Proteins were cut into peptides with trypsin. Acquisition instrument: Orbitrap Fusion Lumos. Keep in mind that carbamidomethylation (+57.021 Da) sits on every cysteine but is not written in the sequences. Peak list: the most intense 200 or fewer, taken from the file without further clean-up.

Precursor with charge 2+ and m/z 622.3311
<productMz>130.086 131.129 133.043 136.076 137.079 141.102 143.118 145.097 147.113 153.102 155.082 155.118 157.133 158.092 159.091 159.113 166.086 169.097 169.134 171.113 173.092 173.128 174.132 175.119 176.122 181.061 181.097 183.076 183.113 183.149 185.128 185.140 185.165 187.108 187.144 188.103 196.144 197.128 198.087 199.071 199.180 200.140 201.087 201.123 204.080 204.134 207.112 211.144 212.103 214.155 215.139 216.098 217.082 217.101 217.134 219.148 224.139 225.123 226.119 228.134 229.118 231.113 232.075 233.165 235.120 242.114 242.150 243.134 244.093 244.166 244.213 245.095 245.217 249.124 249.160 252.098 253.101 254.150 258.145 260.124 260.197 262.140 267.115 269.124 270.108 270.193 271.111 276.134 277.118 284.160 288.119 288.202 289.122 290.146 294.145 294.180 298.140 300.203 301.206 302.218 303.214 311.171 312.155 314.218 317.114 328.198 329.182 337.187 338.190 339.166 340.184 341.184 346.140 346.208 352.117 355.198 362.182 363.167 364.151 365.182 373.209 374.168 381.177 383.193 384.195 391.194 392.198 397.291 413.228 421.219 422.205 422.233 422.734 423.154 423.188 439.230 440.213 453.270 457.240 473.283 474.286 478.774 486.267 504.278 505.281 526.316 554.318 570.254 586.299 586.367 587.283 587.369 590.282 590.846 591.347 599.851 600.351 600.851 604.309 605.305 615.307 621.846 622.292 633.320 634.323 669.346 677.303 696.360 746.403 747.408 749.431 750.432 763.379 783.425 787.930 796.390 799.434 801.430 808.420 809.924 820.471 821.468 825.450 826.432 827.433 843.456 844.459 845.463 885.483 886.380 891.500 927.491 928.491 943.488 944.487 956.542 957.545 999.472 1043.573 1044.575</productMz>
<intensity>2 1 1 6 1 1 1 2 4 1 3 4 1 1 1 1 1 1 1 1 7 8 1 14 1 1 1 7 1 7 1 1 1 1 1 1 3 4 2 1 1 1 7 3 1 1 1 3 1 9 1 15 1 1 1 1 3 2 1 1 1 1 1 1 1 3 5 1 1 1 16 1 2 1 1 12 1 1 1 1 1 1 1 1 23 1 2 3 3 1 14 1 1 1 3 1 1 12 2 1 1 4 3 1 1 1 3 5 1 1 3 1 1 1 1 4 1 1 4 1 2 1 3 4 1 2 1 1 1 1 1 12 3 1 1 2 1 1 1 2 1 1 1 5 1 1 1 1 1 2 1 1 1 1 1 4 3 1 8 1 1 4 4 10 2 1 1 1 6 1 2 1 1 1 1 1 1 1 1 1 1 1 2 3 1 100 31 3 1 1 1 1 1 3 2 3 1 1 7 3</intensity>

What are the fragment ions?
175.119 y1, 290.146 y2, 391.194 y3, 504.278 y4, 633.320 y5, 746.403 y6, 843.456 y7, 422.233 y7^2, 956.542 y8, 478.774 y8^2, 1043.573 y9, 201.087 b2, 288.119 b3, 158.092 y1-NH3, 374.168 y3-NH3, 486.267 y4-H2O, 615.307 y5-H2O, 825.450 y7-H2O, 826.432 y7-NH3, 413.228 y7-H2O^2, 183.076 b2-H2O, 270.108 b3-H2O, 383.193 b4-H2O, 173.092 a2, 260.124 a3, 173.128 int SI-CO, 183.113 int SI-H2O, 183.149 int IP-CO, 187.144 int LT-CO, 197.128 int LT-H2O, 199.071 int TD-H2O, 201.123 int SI, 211.144 int IP, 215.139 int LT, 217.082 int TD, 225.123 int IE-H2O, 243.134 int IE, 340.184 int PIE, 453.270 int IPIE, 554.318 int PIELT, 669.346 int PIELTD, 174.132 int SI-CO+i, 176.122 y1+i, 271.111 b3-H2O+i, 289.122 b3+i, 384.195 b4-H2O+i, 422.734 y7^2+i, 505.281 y4+i, 634.323 y5+i, 747.408 y6+i, 827.433 y7-NH3+i, 844.459 y7+i, 845.463 y7+2i, 957.545 y8+i, 1044.575 y9+i

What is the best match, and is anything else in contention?
EASIPIELTDR 0.99

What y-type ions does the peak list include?
y1, y2, y3, y4, y5, y6, y7, y8 and y9.

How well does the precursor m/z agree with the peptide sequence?
The theoretical m/z is 622.3301, which gives an error of +1.7 ppm.